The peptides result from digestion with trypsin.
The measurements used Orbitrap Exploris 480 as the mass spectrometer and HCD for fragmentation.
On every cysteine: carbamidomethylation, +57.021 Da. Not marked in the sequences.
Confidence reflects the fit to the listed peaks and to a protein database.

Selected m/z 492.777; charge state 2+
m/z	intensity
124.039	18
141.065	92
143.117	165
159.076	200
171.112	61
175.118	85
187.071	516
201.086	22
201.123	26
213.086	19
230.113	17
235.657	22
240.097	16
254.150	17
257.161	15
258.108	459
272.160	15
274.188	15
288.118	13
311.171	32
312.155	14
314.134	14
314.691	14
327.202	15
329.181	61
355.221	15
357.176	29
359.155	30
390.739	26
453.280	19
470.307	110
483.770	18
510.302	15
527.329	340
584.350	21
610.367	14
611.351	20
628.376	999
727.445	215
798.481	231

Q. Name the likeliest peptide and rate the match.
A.
  GEAVTGPVVR [0.99]

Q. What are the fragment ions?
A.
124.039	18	?
141.065	92	?
143.117	165	AV-CO internal
159.076	200	a(2)
171.112	61	AV internal
175.118	85	y(1)
187.071	516	b(2)
201.086	22	EA internal
201.123	26	VT internal
213.086	19	?
230.113	17	a(3)
235.657	22	?
240.097	16	b(3)-H2O
254.150	17	GPV internal
257.161	15	y(2)-NH3
258.108	459	b(3)
272.160	15	AVT internal
274.188	15	y(2)
288.118	13	?
311.171	32	?
312.155	14	?
314.134	14	?
314.691	14	y(6)++
327.202	15	?
329.181	61	a(4)
355.221	15	y(7)-H2O++
357.176	29	b(4)
359.155	30	?
390.739	26	y(8)-H2O++
453.280	19	y(4)-NH3
470.307	110	y(4)
483.770	18	prec-H2O++
510.302	15	y(5)-NH3
527.329	340	y(5)
584.350	21	?
610.367	14	y(6)-H2O
611.351	20	y(6)-NH3
628.376	999	y(6)
727.445	215	y(7)
798.481	231	y(8)

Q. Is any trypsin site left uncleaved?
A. It has none.

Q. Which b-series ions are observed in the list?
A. b2, b3 and b4.